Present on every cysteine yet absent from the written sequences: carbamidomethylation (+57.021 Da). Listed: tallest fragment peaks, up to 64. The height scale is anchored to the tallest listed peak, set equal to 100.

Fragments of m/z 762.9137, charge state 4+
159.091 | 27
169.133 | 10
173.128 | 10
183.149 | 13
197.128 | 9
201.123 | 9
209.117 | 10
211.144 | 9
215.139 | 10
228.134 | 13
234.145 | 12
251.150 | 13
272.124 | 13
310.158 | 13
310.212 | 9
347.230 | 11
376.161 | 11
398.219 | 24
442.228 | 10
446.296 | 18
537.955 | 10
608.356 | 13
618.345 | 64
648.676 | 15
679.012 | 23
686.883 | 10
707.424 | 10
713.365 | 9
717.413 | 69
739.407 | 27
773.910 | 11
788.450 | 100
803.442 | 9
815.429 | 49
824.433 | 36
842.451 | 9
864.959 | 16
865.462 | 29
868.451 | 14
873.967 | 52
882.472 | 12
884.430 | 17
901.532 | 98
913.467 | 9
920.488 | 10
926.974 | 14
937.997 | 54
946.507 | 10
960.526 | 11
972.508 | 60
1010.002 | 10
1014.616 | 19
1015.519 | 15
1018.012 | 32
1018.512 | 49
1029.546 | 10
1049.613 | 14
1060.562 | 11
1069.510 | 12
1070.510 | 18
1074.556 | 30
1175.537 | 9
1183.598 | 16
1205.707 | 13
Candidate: GKQCFLILRQQSSTVQCILAVGDVISK, confident, 99%
Calculated monoisotopic mass: 3047.6260 Da | Error: -0.1 ppm | Cleavages seen: 14 of 26 | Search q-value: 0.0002 | Protein's organism: Drosophila melanogaster | Observed mass: 3047.626 Da | Order not fixed by the main ion series: G1-L8, R9-Q11, G22-D23, S26-K27
Annotation:
mz,ion
173.128,int(TV-CO)
201.123,int(TV)
215.139,y4-NH3++
228.134,int(VQ)
234.145,y2
272.124,int(VGD)
347.230,y3
446.296,y4
618.345,y6
679.012,b17+++
686.883,b11++
717.413,y7
773.910,b13++
788.450,y8
815.429,b14-H2O++
824.433,b14++
864.959,b15-H2O++
865.462,b15-NH3++
868.451,b23+++
873.967,b15++
901.532,y9
937.997,b16++
960.526,b8
1014.616,y10
1018.012,b17++
1018.512,b17++ M+1
1074.556,b18++

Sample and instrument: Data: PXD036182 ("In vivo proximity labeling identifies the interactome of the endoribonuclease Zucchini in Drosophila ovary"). Sample from Drosophila melanogaster. The sample: material: ovary; extract: streptavidin-enriched biotinylated peptides. Protease: trypsin. Mass spectrometer: Orbitrap Eclipse. Fragmentation method: HCD.